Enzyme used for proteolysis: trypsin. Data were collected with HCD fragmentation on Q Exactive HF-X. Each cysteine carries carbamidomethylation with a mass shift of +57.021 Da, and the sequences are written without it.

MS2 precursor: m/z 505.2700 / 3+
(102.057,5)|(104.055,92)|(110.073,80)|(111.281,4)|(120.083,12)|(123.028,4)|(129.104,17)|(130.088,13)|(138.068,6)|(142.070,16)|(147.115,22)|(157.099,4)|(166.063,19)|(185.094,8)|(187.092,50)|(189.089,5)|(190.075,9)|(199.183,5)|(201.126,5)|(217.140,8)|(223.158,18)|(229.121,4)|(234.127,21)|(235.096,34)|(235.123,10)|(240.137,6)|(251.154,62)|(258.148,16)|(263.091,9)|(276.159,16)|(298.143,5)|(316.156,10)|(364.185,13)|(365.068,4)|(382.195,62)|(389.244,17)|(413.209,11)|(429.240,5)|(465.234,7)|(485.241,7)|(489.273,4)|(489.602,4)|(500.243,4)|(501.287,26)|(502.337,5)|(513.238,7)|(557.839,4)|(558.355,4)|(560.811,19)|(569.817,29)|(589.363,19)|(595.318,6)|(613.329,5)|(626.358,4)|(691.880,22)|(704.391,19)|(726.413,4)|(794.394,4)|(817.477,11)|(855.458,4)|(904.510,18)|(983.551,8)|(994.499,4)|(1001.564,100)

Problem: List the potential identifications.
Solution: MMLHPSIDSLLEK (0.99)

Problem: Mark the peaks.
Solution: imm E = 102.057; imm M = 104.055; imm H = 110.073; y1-H2O+ = 129.104; y1-NH3+ = 130.088; y1+ = 147.115; internal-PS-CO = 157.099; internal-PS = 185.094; internal-SI = 201.126; internal-LH-CO = 223.158; internal-ID = 229.121; a2+ = 235.096; internal-HP = 235.123; internal-LH = 251.154; y2-H2O+ = 258.148; b2+ = 263.091; y2+ = 276.159; internal-SID-H2O = 298.143; internal-SID = 316.156; internal-MLH = 382.195; y3+ = 389.244; internal-PSID = 413.209; internal-IDSL = 429.240; a4+ = 485.241; internal-PSIDS = 500.243; y9++ = 501.287; b4+ = 513.238; y10-H2O++ = 560.811; y10++ = 569.817; y5+ = 589.363; internal-PSIDSL = 613.329; y11++ = 626.358; y12++ = 691.880; y6+ = 704.391; y7+ = 817.477; y8+ = 904.510; y9-H2O+ = 983.551; y9+ = 1001.564

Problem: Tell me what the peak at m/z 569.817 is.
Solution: m/z 569.817 is due to y10++, that is, the last 10 residues (HPSIDSLLEK), charge 2+.